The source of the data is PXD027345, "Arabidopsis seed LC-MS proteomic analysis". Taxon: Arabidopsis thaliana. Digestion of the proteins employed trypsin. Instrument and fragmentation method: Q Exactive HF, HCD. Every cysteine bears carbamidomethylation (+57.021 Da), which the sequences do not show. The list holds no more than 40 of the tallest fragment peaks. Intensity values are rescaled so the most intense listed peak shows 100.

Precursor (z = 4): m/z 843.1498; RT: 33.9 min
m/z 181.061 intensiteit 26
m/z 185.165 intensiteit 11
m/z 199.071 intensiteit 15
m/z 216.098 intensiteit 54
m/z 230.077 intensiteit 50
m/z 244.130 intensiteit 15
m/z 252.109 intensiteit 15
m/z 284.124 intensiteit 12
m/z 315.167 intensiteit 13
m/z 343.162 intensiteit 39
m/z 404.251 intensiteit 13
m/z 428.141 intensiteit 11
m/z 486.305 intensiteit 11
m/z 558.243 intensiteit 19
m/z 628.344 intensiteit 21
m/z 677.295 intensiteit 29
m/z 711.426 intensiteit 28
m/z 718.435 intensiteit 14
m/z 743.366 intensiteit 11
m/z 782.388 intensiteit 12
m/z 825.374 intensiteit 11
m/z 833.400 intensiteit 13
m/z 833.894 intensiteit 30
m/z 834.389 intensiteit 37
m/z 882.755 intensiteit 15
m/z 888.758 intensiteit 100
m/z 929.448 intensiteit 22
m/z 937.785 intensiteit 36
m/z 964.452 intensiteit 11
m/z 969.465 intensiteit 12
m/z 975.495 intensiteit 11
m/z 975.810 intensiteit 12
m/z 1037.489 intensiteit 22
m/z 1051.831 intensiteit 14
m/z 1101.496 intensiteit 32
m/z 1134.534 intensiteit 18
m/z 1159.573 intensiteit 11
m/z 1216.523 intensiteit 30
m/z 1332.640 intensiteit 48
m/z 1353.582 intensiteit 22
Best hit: SQNN(deam)LFPDAIGHHVQGVTVHDGDWDSHGSIK at M+1 - 0.45; alternatively SQN(deam)NLFPDAIGHHVQGVTVHDGDWDSHGSIK at M+1 - 0.45
Neutral mass: 3368.570 Da (M+1 peak)
Annotated peaks, taking the likeliest candidate:
m/z 181.061 intensiteit 26 <?>
m/z 185.165 intensiteit 11 <?>
m/z 199.071 intensiteit 15 <b2-NH3>
m/z 216.098 intensiteit 54 <b2>
m/z 230.077 intensiteit 50 <NN(deam) internal>
m/z 244.130 intensiteit 15 <?>
m/z 252.109 intensiteit 15 <?>
m/z 284.124 intensiteit 12 <PDA internal>
m/z 315.167 intensiteit 13 <?>
m/z 343.162 intensiteit 39 <NN(deam)L internal>
m/z 404.251 intensiteit 13 <y4>
m/z 428.141 intensiteit 11 <b4-NH3>
m/z 486.305 intensiteit 11 <?>
m/z 558.243 intensiteit 19 <?>
m/z 628.344 intensiteit 21 <y6>
m/z 677.295 intensiteit 29 <y12++>
m/z 711.426 intensiteit 28 <?>
m/z 718.435 intensiteit 14 <?>
m/z 743.366 intensiteit 11 <y7>
m/z 782.388 intensiteit 12 <?>
m/z 825.374 intensiteit 11 <?>
m/z 833.400 intensiteit 13 <?>
m/z 833.894 intensiteit 30 <?>
m/z 834.389 intensiteit 37 <?>
m/z 882.755 intensiteit 15 <?>
m/z 888.758 intensiteit 100 <y25+++>
m/z 929.448 intensiteit 22 <y8>
m/z 937.785 intensiteit 36 <y26+++>
m/z 964.452 intensiteit 11 <?>
m/z 969.465 intensiteit 12 <?>
m/z 975.495 intensiteit 11 <?>
m/z 975.810 intensiteit 12 <?>
m/z 1037.489 intensiteit 22 <y19++>
m/z 1051.831 intensiteit 14 <y29+++>
m/z 1101.496 intensiteit 32 <y10>
m/z 1134.534 intensiteit 18 <b21++>
m/z 1159.573 intensiteit 11 <?>
m/z 1216.523 intensiteit 30 <y11>
m/z 1332.640 intensiteit 48 <y25++>
m/z 1353.582 intensiteit 22 <y12>